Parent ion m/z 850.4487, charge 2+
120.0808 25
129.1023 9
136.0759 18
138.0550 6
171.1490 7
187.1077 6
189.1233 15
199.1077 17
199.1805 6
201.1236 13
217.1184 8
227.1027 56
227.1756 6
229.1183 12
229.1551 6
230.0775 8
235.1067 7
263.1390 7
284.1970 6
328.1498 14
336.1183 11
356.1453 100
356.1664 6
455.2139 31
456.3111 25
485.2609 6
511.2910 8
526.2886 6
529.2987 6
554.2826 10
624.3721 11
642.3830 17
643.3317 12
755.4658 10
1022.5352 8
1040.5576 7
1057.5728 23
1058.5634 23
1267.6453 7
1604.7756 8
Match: LLGASSLINGMPEEVVA (prob. 90%)
Monoisotopic mass: 1698.8862 Da; Cleavages seen: 7 of 16; Neutral mass: 1698.883 Da; Cleavage: one end was not made by the enzyme
Peak labels: y2 (189.12), y6 (643.33), b2 (227.18), b3 (284.20), b6 (529.30), b7 (642.38), b8 (755.47), b11 (1057.57), b6-H2O (511.29), b7-H2O (624.37), a2 (199.18), internal PEE (356.15), internal PEEV (455.21), internal PEEVV (554.28)

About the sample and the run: The peptides result from digestion with trypsin. The instrument in this experiment was Q Exactive.